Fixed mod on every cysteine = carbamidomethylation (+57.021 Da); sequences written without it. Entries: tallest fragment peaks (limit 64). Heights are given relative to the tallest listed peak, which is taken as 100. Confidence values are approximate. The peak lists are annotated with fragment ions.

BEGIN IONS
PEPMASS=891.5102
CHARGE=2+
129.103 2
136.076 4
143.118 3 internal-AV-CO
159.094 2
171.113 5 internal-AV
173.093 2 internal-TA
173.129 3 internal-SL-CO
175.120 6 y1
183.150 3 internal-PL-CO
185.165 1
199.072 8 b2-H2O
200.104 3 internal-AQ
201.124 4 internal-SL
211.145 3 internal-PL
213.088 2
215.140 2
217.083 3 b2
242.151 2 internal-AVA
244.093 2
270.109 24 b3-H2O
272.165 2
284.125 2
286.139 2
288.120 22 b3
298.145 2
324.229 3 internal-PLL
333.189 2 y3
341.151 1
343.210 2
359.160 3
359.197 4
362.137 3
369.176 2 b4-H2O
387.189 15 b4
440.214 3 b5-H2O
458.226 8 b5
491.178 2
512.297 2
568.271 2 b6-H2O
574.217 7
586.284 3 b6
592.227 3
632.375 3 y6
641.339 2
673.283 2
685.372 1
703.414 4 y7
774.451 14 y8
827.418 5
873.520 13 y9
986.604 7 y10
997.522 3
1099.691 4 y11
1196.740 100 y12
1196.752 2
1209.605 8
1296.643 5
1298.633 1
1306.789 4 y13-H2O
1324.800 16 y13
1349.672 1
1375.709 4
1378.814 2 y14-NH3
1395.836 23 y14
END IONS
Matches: {"DTAVAQPLLVAASLVSAR": "99%"}
Modified residues: none
Precursor mass error: +0.6 ppm
Share of listed intensity explained: 79%
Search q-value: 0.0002
From protein: [acyl-carrier-protein] S-malonyltransferase (fabD, A0ABY3Z7P4)
Residues: 55-72
Organism: Streptomyces rimosus
Precursor neutral mass: 1781.006 Da
Residues the ladder does not order: D1-T2, S13-V15, S16-A17

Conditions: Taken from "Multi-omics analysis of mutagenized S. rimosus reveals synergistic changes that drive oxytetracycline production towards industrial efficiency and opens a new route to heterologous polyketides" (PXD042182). Biological source: Streptomyces rimosus subsp. rimosus. Peptides were produced with trypsin as the protease. The peptides were measured on Q Exactive HF. The software merged each recognised isotope cluster into one peak at charge 1.